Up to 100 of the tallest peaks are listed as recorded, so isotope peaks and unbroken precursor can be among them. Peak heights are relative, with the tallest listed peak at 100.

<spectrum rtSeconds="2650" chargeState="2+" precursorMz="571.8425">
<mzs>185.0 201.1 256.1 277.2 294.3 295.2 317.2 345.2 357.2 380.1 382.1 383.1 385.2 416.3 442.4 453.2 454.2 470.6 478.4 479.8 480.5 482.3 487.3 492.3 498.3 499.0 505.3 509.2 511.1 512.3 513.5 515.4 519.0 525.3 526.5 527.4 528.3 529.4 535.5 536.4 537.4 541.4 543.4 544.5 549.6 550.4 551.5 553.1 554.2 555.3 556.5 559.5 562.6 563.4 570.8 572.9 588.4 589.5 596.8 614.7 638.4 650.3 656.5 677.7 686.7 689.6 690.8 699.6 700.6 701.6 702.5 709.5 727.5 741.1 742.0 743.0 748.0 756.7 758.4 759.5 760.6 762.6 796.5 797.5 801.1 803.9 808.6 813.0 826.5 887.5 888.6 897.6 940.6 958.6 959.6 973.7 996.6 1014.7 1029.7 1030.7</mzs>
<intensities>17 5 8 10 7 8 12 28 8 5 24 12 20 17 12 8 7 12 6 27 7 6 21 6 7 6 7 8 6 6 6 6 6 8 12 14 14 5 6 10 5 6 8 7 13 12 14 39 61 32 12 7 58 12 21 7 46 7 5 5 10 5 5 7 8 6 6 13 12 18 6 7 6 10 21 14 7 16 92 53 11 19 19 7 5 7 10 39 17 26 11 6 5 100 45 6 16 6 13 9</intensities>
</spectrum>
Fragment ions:
317.2	y3 +AVK
416.3	y4 +V
487.3	y5 +A
588.4	y6 +T
701.6	y7 +L
758.4	y8 +G
887.5	y9 +E
958.6	y10 +A
479.8	y10(2+)
1029.7	y11 +A
515.4	y11(2+)
185.0	b2 +IA
256.1	b3 +A
385.2	b4 +E
442.4	b5 +G
656.5	b7 +LT
727.5	b8 +A
826.5	b9 +V
897.6	b10 +A
996.6	b11 +V
940.6	y10-H2O
638.4	b7-H2O
357.2	a4
562.6	precursor-H2O(2+)
589.5	y6+i
702.5	y7+i
759.5	y8+i
888.6	y9+i
959.6	y10+i
1030.7	y11+i
ID: IAAEGLTAVAVK [99%]
Chemical formula: C51H91N13O16
Calculated monoisotopic mass: 1141.6707 Da
Mass error: -0.2 ppm
Matched intensity: 46%
Protein: Elongation factor Ts (tsf, A0A1M5YT49)
Protein positions: 56-67
Precursor neutral mass: 1141.670 Da

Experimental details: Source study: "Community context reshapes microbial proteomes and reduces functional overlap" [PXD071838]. The sample was digested using trypsin. Method used for fragmentation: CID. The fragment scans are low resolution (about ±0.5 m/z).